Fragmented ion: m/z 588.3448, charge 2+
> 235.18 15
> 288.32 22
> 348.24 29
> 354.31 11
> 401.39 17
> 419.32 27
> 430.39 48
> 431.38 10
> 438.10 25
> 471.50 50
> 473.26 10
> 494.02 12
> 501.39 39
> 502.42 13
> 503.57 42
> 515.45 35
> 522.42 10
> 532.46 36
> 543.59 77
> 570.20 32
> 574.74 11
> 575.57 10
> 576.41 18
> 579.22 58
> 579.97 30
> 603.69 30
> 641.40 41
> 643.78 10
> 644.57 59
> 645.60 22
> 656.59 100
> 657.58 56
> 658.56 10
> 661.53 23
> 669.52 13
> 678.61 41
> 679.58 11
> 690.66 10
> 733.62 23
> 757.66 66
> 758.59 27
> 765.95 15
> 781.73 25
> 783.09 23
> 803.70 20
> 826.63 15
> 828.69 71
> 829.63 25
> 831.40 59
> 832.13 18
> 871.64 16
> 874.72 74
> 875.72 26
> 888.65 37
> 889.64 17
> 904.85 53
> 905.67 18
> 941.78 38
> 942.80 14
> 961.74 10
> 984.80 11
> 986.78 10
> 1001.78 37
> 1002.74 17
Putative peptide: AYLALENLIR
Est. probability: 0.99
Close rivals: none
Precursor mass error: +3.4 ppm; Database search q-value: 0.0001; Residues the ladder does not order: A1-Y2, N7-L8
Fragment assignments: 235.18 [b2] | 288.32 [y2] | 348.24 [b3] | 401.39 [b4-H2O or y3] | 419.32 [b4] | 471.50 [y8 2+] | 515.45 [y4] | 532.46 [b5] | 579.22 [p-H2O 2+] | 644.57 [y5] | 645.60 [y5 isotope] | 661.53 [b6] | 757.66 [y6] | 828.69 [y7] | 829.63 [y7 isotope] | 871.64 [b8-NH3] | 888.65 [b8] | 889.64 [b8 isotope] | 941.78 [y8] | 942.80 [y8 isotope] | 984.80 [b9-NH3] | 1001.78 [b9] | 1002.74 [b9 isotope]

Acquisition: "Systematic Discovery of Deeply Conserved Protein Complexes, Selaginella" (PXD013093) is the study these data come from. Organism of origin: Selaginella moellendorffii. Conditions of this sample: run type: fraction series; material: green tissue; extract: native protein extract, size exclusion chromatography; fraction: SEC fraction 26. Protein digestion was performed with trypsin. MS/MS acquired on Orbitrap Fusion Lumos. Low-resolution MS/MS; allow 0.5 m/z on fragment masses.